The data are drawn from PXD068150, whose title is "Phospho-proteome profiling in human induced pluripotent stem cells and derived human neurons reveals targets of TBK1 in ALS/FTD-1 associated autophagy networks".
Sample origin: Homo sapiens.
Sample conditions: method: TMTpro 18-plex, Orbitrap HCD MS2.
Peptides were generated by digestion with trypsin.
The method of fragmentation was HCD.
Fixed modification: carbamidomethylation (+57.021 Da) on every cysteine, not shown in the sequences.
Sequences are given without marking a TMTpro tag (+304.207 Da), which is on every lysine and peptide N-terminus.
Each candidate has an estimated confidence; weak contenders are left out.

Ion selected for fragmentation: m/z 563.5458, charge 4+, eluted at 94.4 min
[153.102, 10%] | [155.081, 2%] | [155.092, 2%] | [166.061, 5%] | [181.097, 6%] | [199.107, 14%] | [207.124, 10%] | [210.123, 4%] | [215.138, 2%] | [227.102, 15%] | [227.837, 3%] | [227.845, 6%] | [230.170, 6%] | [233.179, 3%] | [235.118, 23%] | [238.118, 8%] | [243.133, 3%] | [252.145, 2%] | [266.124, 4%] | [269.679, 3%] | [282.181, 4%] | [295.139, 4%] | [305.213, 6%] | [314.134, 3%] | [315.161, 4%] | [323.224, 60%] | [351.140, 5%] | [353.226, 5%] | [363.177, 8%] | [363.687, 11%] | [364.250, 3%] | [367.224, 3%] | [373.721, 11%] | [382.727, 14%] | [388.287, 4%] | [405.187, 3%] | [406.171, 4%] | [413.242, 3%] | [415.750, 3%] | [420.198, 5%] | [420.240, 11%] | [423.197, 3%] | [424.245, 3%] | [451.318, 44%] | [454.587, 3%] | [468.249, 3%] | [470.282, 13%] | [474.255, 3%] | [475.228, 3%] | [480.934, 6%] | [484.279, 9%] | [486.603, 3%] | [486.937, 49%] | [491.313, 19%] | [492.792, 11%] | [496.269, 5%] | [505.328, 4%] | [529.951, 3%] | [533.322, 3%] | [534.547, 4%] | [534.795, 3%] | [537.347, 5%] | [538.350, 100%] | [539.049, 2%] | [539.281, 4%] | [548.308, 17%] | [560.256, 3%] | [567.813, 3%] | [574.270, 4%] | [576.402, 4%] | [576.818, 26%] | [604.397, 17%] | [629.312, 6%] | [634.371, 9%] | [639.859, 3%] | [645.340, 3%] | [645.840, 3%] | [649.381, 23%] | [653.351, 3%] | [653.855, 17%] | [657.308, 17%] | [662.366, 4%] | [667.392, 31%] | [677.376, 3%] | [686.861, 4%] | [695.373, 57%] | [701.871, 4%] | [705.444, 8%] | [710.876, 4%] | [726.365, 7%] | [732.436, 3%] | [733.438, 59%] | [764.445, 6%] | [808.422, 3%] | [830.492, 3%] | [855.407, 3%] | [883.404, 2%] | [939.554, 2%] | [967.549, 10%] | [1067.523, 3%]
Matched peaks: y1 (451.32) | y2 (538.35) | y2 2+ (269.68) | y3 (667.39) | y4 (764.45) | y4 2+ (382.73) | b2 (491.31) | b3 (604.40) | b4 (733.44) | b5 (830.49) | b6 (967.55) | b6 2+ (484.28) | b7 2+ (548.31) | b8 2+ (576.82) | b10 2+ (653.86) | y3-H2O (649.38) | y4-H2O 2+ (373.72) | y5-H3PO4 2+ (424.25) | y11-H3PO4 2+ (710.88) | b8-H2O 2+ (567.81) | b10-NH3 2+ (645.34) | b11-H3PO4 2+ (695.37) | b13-H3PO4 2+ (808.42) | a3 (576.40) | a4 (705.44) | a6 (939.55) | prec-H3PO4 4+ (539.05) | internal GP (155.08) | internal EP-CO (199.11) | internal PH-CO (207.12) | internal LE-CO (215.14) | internal EP (227.10) | internal PH (235.12) | internal LE (243.13) | internal HQ (266.12) | internal PES (314.13) | internal PHQ (363.18) | internal PHQG (420.20) | internal PHQGPG (574.27) | whole tag (305.21) | b10-NH3 2+ M+1 (645.84)
Potential peptides:
* VSLEPHQGPGT(ph)PESK (confidence 0.99)
Modifications: phosphorylation on T11
Calculated mass: 2250.1543 Da
Precursor mass error: -0.1 ppm
Share of listed intensity explained: 61%
Bonds covered: 12 of 14
Protein: Nuclear mitotic apparatus protein 1 (NUMA1, Q14980)
Residues whose order the peaks leave open: V1-S2, P9-G10